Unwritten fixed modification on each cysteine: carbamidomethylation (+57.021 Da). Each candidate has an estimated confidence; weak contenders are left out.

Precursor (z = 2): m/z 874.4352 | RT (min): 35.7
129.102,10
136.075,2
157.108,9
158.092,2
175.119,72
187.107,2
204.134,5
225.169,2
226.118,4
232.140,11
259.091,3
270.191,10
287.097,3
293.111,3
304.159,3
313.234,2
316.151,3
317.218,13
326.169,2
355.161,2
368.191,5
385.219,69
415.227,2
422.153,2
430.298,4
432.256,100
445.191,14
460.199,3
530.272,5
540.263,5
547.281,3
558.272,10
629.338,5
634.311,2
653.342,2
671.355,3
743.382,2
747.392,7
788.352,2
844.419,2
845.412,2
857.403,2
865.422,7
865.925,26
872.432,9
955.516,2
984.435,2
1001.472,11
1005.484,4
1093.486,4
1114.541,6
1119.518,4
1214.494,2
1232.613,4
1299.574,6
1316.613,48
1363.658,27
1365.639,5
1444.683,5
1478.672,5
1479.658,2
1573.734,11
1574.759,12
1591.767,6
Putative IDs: {"RLDMLNEELSDKER": "99%"}
Modifications: none
Calculated mass: 1746.8570 Da
Precursor mass error: -0.7 ppm
Cleavages seen: 13 of 13
Species: Escherichia coli
Measured neutral mass: 1746.856 Da
Order not fixed by the main ion series: none
Ion assignments: 175.119: y1; 304.159: y2; 432.256: y3; 547.281: y4; 634.311: y5; 747.392: y6; 1005.484: y8; 1119.518: y9; 1232.613: y10; 1363.658: y11; 1478.672: y12; 1591.767: y13; 270.191: b2; 385.219: b3; 629.338: b5; 743.382: b6; 872.432: b7; 1001.472: b8; 1114.541: b9; 1316.613: b11; 1444.683: b12; 1573.734: b13; 157.108: y1-H2O; 158.092: y1-NH3; 415.227: y3-NH3; 1574.759: y13-NH3; 368.191: b3-NH3; 984.435: b8-NH3; 1299.574: b11-NH3; 865.422: precursor-H2O²⁺; 865.925: precursor-NH3²⁺; 259.091: int(EE); 316.151: int(LSD); 445.191: int(ELSD); 460.199: int(SDKE)

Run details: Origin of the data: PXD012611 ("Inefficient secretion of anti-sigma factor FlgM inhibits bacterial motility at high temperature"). The origin of the sample is Escherichia coli. The study compares the proteome and transcriptome of Escherichia coli grown at 37°C and at febrile 42°C to explain why motility drops at high temperature. Proteomes were measured by data-independent acquisition, with a project-specific spectral library built from a pooled peptide sample split into high-pH fractions. The sample: run type: fraction series; material: cells; pool: peptides of all growth temperatures (37°C and 42°C); extract: high pH reversed-phase peptide fraction. Proteolysis: trypsin. Run on Q Exactive.